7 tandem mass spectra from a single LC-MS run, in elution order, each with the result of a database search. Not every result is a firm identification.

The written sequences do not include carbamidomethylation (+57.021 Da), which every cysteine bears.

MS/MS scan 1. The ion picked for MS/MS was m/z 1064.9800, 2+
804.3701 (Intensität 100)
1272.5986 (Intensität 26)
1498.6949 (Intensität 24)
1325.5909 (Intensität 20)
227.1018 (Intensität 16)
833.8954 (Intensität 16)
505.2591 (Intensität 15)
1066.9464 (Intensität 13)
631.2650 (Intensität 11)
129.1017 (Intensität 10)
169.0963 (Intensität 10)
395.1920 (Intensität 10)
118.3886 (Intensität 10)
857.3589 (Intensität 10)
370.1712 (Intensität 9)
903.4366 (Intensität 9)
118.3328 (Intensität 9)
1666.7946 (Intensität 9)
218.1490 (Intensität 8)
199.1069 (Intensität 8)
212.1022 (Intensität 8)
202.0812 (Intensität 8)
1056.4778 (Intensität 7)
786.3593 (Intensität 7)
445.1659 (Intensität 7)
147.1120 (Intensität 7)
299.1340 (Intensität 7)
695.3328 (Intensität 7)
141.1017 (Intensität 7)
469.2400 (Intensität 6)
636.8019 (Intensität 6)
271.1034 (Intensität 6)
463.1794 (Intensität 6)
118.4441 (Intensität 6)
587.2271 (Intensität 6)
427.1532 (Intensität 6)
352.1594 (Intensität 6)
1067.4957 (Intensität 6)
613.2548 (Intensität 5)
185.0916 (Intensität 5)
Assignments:
- 147.11: y(1)
- 218.15: y(2)
- 505.26: y(5)
- 804.37: y(8)
- 903.44: y(9)
- 1272.60: y(13)
- 636.80: y(13)²⁺
- 1498.69: y(15)
- 1666.79: y(17)
- 833.90: y(17)²⁺
- 463.18: b(5)
- 631.27: b(7)
- 857.36: b(9)
- 1325.59: b(14)
- 129.10: y(1)-H2O
- 786.36: y(8)-H2O
- 271.10: b(3)-H2O
- 445.17: b(5)-H2O
- 613.25: b(7)-H2O
- 141.10: int. PA-CO
- 169.10: int. PA
- 185.09: int. SP
- 199.11: int. PE-CO
- 202.08: int. SN
- 212.10: int. PN
- 227.10: int. PE
- 299.13: int. PNS
- 370.17: int. PNSA
- 395.19: int. PAPE
- 469.24: int. PNSAV
- 587.23: int. PSDGTE
Sequences that fit:
1. SSNSSPAPEPNSAVPSDGTEAK (prob. 90%)
Bonds covered: 8 of 21 | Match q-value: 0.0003 | Neutral mass: 2127.945 Da | Residues whose order the peaks leave open: S1-S5, P6-A7, P8-E9, P10-A13, P15-D17, G18-E20

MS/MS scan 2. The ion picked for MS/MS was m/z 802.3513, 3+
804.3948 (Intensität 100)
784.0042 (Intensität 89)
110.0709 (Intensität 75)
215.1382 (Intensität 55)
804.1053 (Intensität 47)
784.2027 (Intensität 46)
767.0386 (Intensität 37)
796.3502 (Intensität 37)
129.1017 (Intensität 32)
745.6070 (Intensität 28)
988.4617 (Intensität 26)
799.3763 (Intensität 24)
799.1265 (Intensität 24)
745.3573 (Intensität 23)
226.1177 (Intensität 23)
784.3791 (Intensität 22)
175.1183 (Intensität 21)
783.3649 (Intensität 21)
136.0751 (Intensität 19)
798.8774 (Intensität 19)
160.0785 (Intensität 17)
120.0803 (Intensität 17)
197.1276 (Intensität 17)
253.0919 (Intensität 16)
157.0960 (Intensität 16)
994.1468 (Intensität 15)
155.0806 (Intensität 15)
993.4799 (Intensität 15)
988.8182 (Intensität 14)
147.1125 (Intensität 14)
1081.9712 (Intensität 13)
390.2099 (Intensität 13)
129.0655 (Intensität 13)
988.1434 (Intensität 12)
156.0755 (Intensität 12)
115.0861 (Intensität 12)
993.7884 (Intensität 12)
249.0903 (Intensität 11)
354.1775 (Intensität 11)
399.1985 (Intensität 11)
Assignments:
- 147.11: y(1)
- 399.20: y(3)
- 1081.97: y(20)²⁺
- 129.10: y(1)-H2O
- 215.14: a(2)
- 796.35: parent-H2O³⁺
- 110.07: imm(H)
- 120.08: imm(F)
Sequences that fit:
1. ELSTGSSGHDSSLFEDKNDHDK (prob. 55%)
Neutral mass: 2404.032 Da

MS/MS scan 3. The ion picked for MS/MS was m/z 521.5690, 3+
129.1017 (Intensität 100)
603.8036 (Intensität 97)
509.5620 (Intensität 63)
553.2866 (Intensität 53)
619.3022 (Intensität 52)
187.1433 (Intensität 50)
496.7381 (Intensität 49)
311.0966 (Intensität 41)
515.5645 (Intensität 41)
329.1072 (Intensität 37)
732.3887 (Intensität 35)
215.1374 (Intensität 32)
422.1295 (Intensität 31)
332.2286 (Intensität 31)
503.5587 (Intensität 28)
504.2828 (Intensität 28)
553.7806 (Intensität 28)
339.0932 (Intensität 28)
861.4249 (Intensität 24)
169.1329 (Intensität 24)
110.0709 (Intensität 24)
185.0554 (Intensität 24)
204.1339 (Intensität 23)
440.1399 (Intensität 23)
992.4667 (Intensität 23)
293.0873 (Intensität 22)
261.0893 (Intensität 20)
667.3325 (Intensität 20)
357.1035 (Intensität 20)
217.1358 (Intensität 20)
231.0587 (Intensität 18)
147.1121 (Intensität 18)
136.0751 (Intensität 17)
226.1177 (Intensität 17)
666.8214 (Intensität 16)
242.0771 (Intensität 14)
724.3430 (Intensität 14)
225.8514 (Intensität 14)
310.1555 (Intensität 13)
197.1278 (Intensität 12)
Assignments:
- 147.11: y(1)
- 204.13: y(2)
- 332.23: y(3)
- 504.28: y(5)
- 619.30: y(6)
- 310.16: y(6)²⁺
- 732.39: y(7)
- 861.42: y(8)
- 992.47: y(9)
- 496.74: y(9)²⁺
- 553.29: y(10)²⁺
- 603.80: y(11)²⁺
- 666.82: y(13)²⁺
- 724.34: y(14)²⁺
- 231.06: b(2)
- 357.10: b(4)
- 129.10: y(1)-H2O
- 339.09: b(4)-H2O
- 440.14: b(5)-H2O
- 329.11: a(4)
- 515.56: parent-H2O³⁺
- 187.14: int. TL-CO
- 197.13: int. TL-H2O
- 215.14: int. TL
- 242.08: int. DGS[Dehydrated]
- 261.09: int. ME
Sequences that fit:
1. DDGS[Dehydrated]TLMEIDGDKGK (prob. 80%)
Neutral mass: 1561.685 Da

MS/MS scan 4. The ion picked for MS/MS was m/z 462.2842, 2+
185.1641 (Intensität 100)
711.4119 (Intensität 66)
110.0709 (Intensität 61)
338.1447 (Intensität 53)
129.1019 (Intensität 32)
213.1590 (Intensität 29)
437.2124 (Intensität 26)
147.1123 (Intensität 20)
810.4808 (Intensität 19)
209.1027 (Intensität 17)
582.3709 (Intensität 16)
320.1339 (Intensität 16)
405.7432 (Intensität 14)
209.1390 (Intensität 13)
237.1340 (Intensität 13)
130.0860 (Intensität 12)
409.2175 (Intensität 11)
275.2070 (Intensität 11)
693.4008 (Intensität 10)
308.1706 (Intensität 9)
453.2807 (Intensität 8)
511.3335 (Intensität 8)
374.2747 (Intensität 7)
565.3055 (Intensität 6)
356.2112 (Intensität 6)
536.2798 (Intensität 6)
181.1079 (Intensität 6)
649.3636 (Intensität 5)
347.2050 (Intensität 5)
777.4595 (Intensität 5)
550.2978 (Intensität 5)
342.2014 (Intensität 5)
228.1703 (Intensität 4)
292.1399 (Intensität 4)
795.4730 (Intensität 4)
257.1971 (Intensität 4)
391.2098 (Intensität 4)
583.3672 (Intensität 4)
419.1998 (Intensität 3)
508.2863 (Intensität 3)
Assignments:
- 147.11: y(1)
- 275.21: y(2)
- 374.27: y(3)
- 511.33: y(4)
- 582.37: y(5)
- 711.41: y(6)
- 356.21: y(6)²⁺
- 810.48: y(7)
- 405.74: y(7)²⁺
- 213.16: b(2)
- 342.20: b(3)
- 550.30: b(5)
- 649.36: b(6)
- 777.46: b(7)
- 129.10: y(1)-H2O
- 130.09: y(1)-NH3
- 257.20: y(2)-H2O
- 693.40: y(6)-H2O
- 347.21: y(6)-H2O²⁺
- 185.16: a(2)
- 453.28: parent-H2O²⁺
- 181.11: int. AH-CO
- 209.10: int. AH
- 209.14: int. HV-CO
- 228.17: int. VK
- 237.13: int. HV
- 308.17: int. AHV
- 320.13: int. EAH-H2O
- 338.14: int. EAH
- 437.21: int. VEAH
- 110.07: imm(H)
Sequences that fit:
1. LVEAHVKK (prob. 99%)
Bonds covered: 7 of 7 | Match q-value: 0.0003 | Neutral mass: 922.554 Da | Residues whose order the peaks leave open: none

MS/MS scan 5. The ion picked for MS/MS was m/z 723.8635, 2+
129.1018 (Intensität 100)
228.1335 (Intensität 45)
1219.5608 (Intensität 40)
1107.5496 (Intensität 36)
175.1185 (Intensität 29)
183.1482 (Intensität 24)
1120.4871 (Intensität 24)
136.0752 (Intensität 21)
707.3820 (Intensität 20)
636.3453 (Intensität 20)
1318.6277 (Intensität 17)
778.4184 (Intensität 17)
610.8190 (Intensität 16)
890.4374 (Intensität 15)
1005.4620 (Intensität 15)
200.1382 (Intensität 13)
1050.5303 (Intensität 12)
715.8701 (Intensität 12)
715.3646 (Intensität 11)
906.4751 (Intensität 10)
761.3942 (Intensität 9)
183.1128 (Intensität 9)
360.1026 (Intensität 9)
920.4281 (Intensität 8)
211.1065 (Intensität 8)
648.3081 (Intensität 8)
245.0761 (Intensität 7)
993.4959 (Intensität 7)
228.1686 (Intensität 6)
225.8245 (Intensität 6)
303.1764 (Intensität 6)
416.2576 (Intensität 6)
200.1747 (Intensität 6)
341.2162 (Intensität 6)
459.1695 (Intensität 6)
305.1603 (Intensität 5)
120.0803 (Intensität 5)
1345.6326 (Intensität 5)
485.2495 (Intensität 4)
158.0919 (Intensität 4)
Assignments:
- 175.12: y(1)
- 485.25: y(3)
- 648.31: y(4)
- 761.39: y(5)
- 890.44: y(6)
- 1005.46: y(7)
- 1120.49: y(8)
- 1219.56: y(9)
- 1318.63: y(10)
- 228.17: b(2)
- 158.09: y(1)-NH3
- 305.16: y(2)-NH3
- 200.17: a(2)
- 245.08: int. DE
- 360.10: int. DDE
- 459.17: int. VDDE
- 120.08: imm(F)
- 136.08: imm(Y)
Sequences that fit:
1. KVVDDEIYYFR (prob. 99%)
Bonds covered: 9 of 10 | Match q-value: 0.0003 | Neutral mass: 1445.712 Da | Residues whose order the peaks leave open: Y9-F10

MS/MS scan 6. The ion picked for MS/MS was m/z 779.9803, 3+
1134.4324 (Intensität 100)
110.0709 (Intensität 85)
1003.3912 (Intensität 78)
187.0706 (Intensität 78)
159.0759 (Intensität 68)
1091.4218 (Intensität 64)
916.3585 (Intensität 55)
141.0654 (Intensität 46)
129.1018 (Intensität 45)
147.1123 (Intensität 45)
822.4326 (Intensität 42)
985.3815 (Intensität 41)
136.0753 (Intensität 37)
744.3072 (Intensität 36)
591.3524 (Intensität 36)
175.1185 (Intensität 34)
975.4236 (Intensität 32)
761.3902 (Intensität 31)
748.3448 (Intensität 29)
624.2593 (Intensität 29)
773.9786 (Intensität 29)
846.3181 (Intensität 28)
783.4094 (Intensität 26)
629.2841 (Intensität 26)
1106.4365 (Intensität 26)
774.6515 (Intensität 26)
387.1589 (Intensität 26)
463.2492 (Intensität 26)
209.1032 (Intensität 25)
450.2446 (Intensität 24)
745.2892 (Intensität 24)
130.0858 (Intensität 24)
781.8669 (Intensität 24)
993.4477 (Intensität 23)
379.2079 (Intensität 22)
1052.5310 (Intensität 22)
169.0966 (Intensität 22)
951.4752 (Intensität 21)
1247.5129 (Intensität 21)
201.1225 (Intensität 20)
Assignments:
- 147.11: y(1)
- 463.25: y(5)
- 846.32: y(8)
- 1091.42: y(11)
- 387.16: b(3)
- 629.28: b(5)
- 744.31: b(6)
- 916.36: b(8)
- 1003.39: b(9)
- 1134.43: b(10)
- 1247.51: b(11)
- 624.26: b(11)²⁺
- 129.10: y(1)-H2O
- 130.09: y(1)-NH3
- 201.12: y(2)-NH3
- 748.34: y(8)-H3PO4
- 993.45: y(11)-H3PO4
- 985.38: b(9)-H2O
- 1106.44: a(10)
- 773.98: parent-H2O³⁺
- 141.07: int. SA-H2O
- 159.08: int. SA
Sequences that fit:
1. RDDIEDGDSMISSATS[Phospho]DTGSAK (prob. 75%)
2. RDDIEDGDSMISSAT[Phospho]SDTGSAK (prob. 20%)
Same sequence; the site is what is uncertain.
Neutral mass: 2336.919 Da

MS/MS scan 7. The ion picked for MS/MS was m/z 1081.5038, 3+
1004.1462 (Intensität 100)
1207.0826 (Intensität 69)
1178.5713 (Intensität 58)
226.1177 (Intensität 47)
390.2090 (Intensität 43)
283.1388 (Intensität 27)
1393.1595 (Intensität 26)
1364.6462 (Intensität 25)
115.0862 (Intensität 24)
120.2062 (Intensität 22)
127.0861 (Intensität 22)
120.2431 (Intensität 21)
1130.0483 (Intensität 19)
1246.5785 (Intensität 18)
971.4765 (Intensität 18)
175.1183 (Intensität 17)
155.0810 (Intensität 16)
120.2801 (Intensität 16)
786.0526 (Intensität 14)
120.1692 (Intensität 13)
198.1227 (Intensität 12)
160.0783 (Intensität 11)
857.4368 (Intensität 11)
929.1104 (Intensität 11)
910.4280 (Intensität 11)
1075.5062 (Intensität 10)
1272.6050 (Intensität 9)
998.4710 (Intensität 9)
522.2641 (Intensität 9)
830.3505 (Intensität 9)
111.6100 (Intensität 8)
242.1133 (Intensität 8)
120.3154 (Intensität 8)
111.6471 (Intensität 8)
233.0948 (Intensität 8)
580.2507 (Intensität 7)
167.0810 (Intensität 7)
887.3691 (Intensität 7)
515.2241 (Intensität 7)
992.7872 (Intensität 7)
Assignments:
- 175.12: y(1)
- 390.21: y(3)
- 1246.58: y(12)
- 857.44: y(16)²⁺
- 971.48: y(19)²⁺
- 1130.05: y(22)²⁺
- 1178.57: y(23)²⁺
- 1207.08: y(24)²⁺
- 1272.61: y(25)²⁺
- 1364.65: y(27)²⁺
- 1393.16: y(28)²⁺
- 1004.15: y(30)³⁺
- 233.09: b(2)
- 515.22: b(5)
- 830.35: b(8)
- 887.37: b(9)
- 1075.51: parent-H2O³⁺
- 127.09: int. GP-CO
- 155.08: int. GP
- 198.12: int. PQ-CO
- 226.12: int. PQ
- 242.11: int. GPS
- 283.14: int. PQG
Sequences that fit:
1. MTPQGPSMGPPGYGGNPSVR[Dimethyl]PGLAQSGMDQSR (prob. 35%)
Neutral mass: 3241.490 Da

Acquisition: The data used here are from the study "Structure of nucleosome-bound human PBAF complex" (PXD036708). Origin (species): Homo sapiens. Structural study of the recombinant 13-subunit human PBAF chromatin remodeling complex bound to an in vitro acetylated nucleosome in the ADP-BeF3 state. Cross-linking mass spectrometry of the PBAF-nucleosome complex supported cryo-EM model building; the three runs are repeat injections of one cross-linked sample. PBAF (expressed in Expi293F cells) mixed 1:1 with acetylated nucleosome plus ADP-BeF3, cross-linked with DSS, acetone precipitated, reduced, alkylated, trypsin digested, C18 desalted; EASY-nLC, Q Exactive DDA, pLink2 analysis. Sample conditions: strain: Expi293F; material: purified recombinant PBAF complex bound to acetylated nucleosome; treatment: DSS cross-linking with ADP-BeF3. The proteins had been digested by trypsin. The measurements used Q Exactive as the mass spectrometer and HCD for fragmentation.